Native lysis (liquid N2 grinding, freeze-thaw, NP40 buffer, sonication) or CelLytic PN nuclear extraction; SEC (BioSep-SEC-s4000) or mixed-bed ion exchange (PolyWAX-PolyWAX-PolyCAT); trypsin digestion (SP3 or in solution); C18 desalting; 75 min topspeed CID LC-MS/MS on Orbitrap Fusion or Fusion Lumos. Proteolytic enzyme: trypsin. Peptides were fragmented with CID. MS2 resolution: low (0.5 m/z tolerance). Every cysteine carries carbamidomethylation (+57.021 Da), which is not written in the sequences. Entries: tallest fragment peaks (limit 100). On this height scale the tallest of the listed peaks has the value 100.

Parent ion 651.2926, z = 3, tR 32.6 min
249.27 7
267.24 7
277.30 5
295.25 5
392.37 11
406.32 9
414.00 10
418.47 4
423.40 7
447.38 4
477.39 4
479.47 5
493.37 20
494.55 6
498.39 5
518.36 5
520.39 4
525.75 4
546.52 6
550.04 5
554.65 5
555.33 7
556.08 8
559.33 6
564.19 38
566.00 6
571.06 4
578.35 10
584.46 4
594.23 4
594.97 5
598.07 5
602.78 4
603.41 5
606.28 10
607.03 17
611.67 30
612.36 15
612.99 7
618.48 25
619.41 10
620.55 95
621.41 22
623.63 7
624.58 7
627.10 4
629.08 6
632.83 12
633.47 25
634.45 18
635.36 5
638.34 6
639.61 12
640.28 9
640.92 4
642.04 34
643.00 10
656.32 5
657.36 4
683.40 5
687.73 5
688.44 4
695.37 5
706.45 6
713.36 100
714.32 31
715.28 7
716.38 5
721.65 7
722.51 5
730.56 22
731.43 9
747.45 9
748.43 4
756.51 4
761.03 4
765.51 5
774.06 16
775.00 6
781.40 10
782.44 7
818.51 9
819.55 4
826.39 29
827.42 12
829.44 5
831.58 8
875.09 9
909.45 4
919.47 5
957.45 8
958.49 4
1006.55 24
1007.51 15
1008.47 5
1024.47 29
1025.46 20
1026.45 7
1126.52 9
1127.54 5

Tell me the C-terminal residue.
Lysine (K).

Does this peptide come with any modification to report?
Negative.

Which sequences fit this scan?
1. GHINGVQECMIGYSDSGK - near certain, 99%

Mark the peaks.
406.32 → y4
493.37 → y5
656.32 → y6
713.36 → y7
826.39 → y8
414.00 → y8^2+
957.45 → y9
559.33 → y10^2+
578.35 → b6
706.45 → b7
1126.52 → b10
564.19 → b10^2+
620.55 → b11^2+
730.56 → b13^2+
774.06 → b14^2+
875.09 → b16^2+
638.34 → y6-H2O
695.37 → y7-H2O
818.51 → b8-NH3
494.55 → y5 M+1
714.32 → y7 M+1
819.55 → b8-NH3 M+1
827.42 → y8 M+1
958.49 → y9 M+1
1127.54 → b10 M+1

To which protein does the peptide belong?
Phosphoenolpyruvate carboxylase 1 (Ppc1, P81831), residues 587 to 604; number of other genes with the same peptide: 1.

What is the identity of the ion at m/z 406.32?
m/z 406.32 corresponds to y4, i.e. the last 4 residues (DSGK), charge 1+.